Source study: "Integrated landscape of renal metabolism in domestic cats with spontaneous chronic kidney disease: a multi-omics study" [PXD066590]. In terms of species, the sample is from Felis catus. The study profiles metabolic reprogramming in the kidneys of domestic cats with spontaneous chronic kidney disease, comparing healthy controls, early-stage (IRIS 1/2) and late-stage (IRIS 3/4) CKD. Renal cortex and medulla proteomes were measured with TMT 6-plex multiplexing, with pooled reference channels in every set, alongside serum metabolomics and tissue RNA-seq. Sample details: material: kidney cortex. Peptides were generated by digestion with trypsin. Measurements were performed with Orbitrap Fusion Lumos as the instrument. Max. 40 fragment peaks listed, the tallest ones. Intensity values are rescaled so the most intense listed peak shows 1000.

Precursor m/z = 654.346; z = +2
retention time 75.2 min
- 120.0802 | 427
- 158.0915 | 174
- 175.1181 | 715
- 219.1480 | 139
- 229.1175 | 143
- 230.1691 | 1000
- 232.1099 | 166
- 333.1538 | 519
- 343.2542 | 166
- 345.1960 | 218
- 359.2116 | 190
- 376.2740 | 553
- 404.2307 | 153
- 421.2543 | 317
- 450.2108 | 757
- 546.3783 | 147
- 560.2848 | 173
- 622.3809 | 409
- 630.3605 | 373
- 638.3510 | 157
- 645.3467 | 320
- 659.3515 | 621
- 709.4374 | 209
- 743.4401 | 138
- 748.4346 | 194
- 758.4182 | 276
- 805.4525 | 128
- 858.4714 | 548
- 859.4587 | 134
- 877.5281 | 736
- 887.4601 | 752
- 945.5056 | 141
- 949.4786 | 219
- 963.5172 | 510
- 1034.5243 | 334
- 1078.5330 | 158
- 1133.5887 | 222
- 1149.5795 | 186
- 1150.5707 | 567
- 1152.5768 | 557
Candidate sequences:
1. (tmt)-EGTLLDSMGR	0.99
Molecular formula: C51[13C]4H95N14[15N]O19S | Calculated mass: 1306.6754 Da | Explained intensity: 31% | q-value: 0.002 | Source protein: Trans-golgi network protein 2 (EPS15L1, A0ABI7W0I8) | Position in protein: 508-517 | Measured neutral mass: 1306.677 Da | Order taken from the database: G2-L4, M8-G9
Interpreted peaks: 230.1691 -> cleaved tag, 450.2108 -> y4, 175.1181 -> y1, 858.4714 -> b6, 630.3605 -> b4, 949.4786 -> y9, 359.2116 -> b1, 158.0915 -> y1-NH3, 945.5056 -> b7, 743.4401 -> b5
Likely also present: (tmt)-DGTGVVEFVR (2+, m/z 654.36): 421.2543 -> y3, 560.2848 -> b4, 659.3515 -> b5, 748.4346 -> y6, 758.4182 -> b6, 805.4525 -> y7, 887.4601 -> b7, 963.5172 -> y9, 1034.5243 -> b8